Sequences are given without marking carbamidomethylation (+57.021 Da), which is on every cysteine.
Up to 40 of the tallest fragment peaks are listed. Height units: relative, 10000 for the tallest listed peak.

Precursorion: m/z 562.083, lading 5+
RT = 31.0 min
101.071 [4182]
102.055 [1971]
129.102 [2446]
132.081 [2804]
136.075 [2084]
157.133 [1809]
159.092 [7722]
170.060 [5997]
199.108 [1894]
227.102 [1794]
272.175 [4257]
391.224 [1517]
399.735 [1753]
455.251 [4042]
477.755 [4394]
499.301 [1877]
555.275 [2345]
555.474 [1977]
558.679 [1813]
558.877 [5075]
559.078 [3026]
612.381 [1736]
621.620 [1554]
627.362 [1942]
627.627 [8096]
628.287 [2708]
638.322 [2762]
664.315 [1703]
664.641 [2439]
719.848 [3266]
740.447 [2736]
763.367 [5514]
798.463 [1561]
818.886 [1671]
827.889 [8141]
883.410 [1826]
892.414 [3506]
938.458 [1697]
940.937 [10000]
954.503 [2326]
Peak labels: 638.322: y9++, 719.848: y10++, 763.367: y11++, 827.889: y12++, 892.414: y13++, 940.937: y14++, 627.627: y14+++, 798.463: b7, 399.735: b7++, 129.102: y1-H2O, 818.886: y12-H2O++, 883.410: y13-H2O++, 391.224: b7-NH3++, 455.251: b8-NH3++, 272.175: a2, 558.679: parent-NH3^5, 199.108: internal-PE-CO, 227.102: internal-PE, 101.071: Q immonium, 102.055: E immonium, 136.075: Y immonium, 159.092: W immonium, 558.877: parent-NH3^5 M+1, 559.078: parent-NH3^5 M+2
Peptide call: WLGRVSVQPEESYSHWQRRDYK
Reliability: highly likely
Mods: none
Calculated mass: 2805.3735 Da
Intensity explained: 69%
Measured neutral mass: 2805.379 Da
Residues whose order the peaks leave open: W1-V7, S14-K22

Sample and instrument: The biological material was derived from Homo sapiens. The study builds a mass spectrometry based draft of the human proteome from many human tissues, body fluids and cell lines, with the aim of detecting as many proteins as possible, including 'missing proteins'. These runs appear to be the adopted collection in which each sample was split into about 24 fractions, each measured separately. The proteins had been digested by trypsin. The spectra were recorded with HCD fragmentation.